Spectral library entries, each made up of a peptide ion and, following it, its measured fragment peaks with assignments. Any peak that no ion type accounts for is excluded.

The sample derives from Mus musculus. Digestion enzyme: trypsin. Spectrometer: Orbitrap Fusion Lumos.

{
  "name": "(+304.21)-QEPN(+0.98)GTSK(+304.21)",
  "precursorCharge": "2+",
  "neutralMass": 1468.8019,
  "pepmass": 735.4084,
  "msms": [[305.214, 86.2, "tag ion"], [405.278, 37.8, "a1+"], [433.272, 100.0, "b1+"], [451.319, 53.6, "y1+"], [534.320, 39.2, "a2+"], [538.351, 30.4, "y2+"], [562.315, 83.4, "b2+"], [696.420, 80.1, "y4+"], [774.393, 54.7, "b4+"], [811.447, 19.6, "y5+"], [908.499, 74.5, "y6+"]]
}
Match confidence: very high, 99%

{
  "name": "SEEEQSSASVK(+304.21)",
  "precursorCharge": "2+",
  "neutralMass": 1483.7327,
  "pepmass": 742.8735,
  "msms": [[189.087, 38.1, "a2+"], [198.087, 6.7, "internal QS-H2O"], [199.071, 13.1, "b2-H2O+"], [216.098, 5.8, "internal QS"], [217.082, 65.9, "b2+"], [231.097, 8.4, "internal EE-CO"], [240.097, 18.0, "internal EQ-H2O"], [241.081, 36.4, "internal EE-H2O"], [258.108, 12.8, "internal EQ"], [259.092, 27.0, "internal EE"], [305.214, 7.8, "tag ion"], [328.114, 12.4, "b3-H2O+"], [346.124, 24.4, "b3+"], [369.140, 15.3, "internal EEQ-H2O"], [387.150, 7.5, "internal EEQ"], [451.319, 100.0, "y1+"], [457.156, 7.0, "b4-H2O+"], [475.167, 10.1, "b4+"], [550.388, 37.4, "y2+"], [637.419, 66.1, "y3+"], [708.456, 30.2, "y4+"], [795.488, 30.9, "y5+"], [864.510, 4.8, "y6-H2O+"], [882.520, 30.7, "y6+"], [1010.578, 5.1, "y7+"]]
}
Match confidence: very high, 99%